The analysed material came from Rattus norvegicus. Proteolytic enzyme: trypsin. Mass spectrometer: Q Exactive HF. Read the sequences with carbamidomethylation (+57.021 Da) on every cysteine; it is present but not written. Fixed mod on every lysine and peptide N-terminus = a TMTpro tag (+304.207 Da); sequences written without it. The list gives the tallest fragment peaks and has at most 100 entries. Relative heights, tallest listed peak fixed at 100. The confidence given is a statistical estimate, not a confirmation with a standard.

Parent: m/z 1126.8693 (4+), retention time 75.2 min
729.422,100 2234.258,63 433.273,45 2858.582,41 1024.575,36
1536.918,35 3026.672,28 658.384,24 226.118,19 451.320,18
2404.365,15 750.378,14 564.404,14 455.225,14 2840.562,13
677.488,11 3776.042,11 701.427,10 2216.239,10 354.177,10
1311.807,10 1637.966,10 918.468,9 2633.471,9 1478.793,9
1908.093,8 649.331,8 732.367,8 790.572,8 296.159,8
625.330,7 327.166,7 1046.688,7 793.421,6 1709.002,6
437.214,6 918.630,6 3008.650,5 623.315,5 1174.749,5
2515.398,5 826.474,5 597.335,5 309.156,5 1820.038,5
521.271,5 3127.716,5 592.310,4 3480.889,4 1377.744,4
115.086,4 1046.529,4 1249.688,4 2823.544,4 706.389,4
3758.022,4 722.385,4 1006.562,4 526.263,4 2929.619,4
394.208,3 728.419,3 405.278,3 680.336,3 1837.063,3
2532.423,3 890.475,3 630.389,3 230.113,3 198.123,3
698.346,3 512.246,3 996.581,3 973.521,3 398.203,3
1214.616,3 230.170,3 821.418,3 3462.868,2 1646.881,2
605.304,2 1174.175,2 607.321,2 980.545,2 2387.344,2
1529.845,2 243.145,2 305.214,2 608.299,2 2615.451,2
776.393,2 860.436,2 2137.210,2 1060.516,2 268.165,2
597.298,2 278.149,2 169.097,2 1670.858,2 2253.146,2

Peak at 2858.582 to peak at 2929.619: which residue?
Between the peaks lies a gap of 71.037, matching alanine (A), for which the residue mass is 71.037.

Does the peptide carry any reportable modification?
None to report.

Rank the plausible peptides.
QPQAPPTPQQTPAPQTQGLPTQAQATPQHQQQLLLK - 0.99

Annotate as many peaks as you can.
451.320	y1
564.404	y2
677.488	y3
790.572	y4
918.630	y5
1046.688	y6
1174.749	y7
1311.807	y8
1536.918	y10
1637.966	y11
1709.002	y12
1837.063	y13
1908.093	y14
2137.210	y16
2234.258	y17
1174.175	y18 2+
2404.365	y19
2532.423	y20
2633.471	y21
2858.582	y23
2929.619	y24
3026.672	y25
3127.716	y26
3480.889	y29
3776.042	y32
433.273	b1
658.384	b3
729.422	b4
826.474	b5
1024.575	b7
1249.688	b9
1377.744	b10
1478.793	b11
1646.881	b13
1820.038	y13-NH3
2216.239	y17-H2O
2387.344	y19-NH3
2515.398	y20-NH3
2615.451	y21-H2O
2840.562	y23-H2O
3008.650	y25-H2O
3462.868	y29-H2O
3758.022	y32-H2O
1006.562	b7-H2O
405.278	a1
630.389	a3
701.427	a4
996.581	a7
169.097	AP internal
198.123	PQ-CO internal
226.118	PQ internal
230.113	QT internal
268.165	GLP internal
278.149	PPT-H2O internal
296.159	PPT internal
309.156	TPQ-H2O internal
327.166	TPQ internal
354.177	PQQ internal
394.208	PQAP internal
398.203	QTPA internal
455.225	TPQQ internal
512.246	PQTQG internal
521.271	PPTPQ internal
526.263	PTQAQ internal
592.310	PQAPPT internal
597.298	PTQAQA internal
623.315	PQQTPA internal
625.330	PQTQGL internal
649.331	PPTPQQ internal
305.214	whole tag

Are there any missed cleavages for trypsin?
None were missed.

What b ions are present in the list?
b1, b3, b4, b5, b7, b9, b10, b11 and b13.

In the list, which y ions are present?
y1, y2, y3, y4, y5, y6, y7, y8, y10, y11, y12, y13, y14, y16, y17, y18, y19, y20, y21, y23, y24, y25, y26, y29 and y32.